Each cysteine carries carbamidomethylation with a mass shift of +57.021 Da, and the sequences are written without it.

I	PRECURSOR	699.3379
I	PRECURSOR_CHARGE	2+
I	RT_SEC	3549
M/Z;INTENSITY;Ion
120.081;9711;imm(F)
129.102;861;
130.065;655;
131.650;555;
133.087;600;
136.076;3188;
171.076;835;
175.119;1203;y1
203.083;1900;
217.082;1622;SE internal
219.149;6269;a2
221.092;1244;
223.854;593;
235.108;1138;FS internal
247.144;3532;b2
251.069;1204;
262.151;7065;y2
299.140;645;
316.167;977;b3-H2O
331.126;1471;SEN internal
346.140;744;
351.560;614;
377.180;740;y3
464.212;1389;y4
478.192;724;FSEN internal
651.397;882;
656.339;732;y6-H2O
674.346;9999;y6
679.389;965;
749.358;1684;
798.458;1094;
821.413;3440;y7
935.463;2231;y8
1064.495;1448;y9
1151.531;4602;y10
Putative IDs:
1. VFSENFPISDSR 99%
Formula: C62H92N16O21 | Precursor error: -0.7 ppm | Share of listed intensity explained: 76% | Cleavages seen: 9 of 11 | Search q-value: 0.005 | Source protein: DNA-directed RNA polymerase subunit beta (rpoB, A0A918Q8A0) | Residues: 37-48 | Species: Echinicola pacifica

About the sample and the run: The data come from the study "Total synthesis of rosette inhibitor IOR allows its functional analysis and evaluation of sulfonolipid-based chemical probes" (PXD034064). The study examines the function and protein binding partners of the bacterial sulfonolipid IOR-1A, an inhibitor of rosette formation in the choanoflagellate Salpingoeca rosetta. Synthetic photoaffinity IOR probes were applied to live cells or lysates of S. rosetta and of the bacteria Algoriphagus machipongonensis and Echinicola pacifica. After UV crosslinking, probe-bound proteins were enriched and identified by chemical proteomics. Digest: trypsin.